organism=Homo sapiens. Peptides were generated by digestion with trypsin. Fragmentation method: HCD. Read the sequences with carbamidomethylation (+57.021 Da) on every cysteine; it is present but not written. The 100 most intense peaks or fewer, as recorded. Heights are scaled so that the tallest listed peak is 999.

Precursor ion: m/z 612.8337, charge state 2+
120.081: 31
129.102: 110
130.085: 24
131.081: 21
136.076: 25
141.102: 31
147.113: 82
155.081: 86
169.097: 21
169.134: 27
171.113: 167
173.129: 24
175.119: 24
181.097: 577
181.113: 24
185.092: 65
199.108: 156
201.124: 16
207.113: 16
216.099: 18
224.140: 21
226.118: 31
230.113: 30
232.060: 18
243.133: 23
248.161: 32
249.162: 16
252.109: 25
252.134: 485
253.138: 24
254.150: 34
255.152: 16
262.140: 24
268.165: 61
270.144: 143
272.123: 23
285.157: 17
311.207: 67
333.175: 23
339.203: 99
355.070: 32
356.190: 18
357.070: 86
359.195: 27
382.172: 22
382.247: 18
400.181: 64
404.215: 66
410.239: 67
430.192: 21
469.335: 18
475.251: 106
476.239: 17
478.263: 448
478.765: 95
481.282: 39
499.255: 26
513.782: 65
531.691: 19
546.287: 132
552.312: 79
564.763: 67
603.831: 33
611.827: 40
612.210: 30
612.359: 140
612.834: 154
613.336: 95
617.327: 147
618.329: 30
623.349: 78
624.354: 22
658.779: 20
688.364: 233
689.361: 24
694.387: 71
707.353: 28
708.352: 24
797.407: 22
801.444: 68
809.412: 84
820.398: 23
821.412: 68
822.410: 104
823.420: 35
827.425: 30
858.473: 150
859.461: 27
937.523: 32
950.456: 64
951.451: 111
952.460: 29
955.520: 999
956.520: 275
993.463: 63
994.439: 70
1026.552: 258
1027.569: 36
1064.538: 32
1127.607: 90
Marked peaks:
y1 +K	147.113
y2 +D	262.140
y3 +A	333.175
y4 +A	404.215
y5 +A	475.251
y6 +A	546.287
y7 +A	617.327
y8 +A	688.364
y9 +L	801.444
y10 +G	858.473
y11 +P	955.520
y11(2+)	478.263
y12 +A	1026.552
y12(2+)	513.782
y13 +T	1127.607
b2 +PT	199.108
b3 +A	270.144
y1-H2O	129.102
y1-NH3	130.085
y11-H2O	937.523
b2-H2O	181.097
b3-H2O	252.134
a2	171.113
parent-H2O(2+)	603.831
parent(2+)	612.834
internal AP-CO	141.102
internal PG	155.081
internal AP	169.097
internal APG	226.118
internal PGL	268.165
internal AAAA	285.157
internal APGL	339.203
internal PGLAA	410.239
b3-H2O 13C	253.138
y11(2+) 13C	478.765
parent(2+) 13C	613.336
y7 13C	618.329
y11 13C	956.520
Best match: PTAPGLAAAAAADK 0.99
PTMs: none
Protein match: Protein FAM8A1 (FAM8A1, Q9UBU6)
Residues: 53-66
Species: Homo sapiens
Stretches of unproven order: none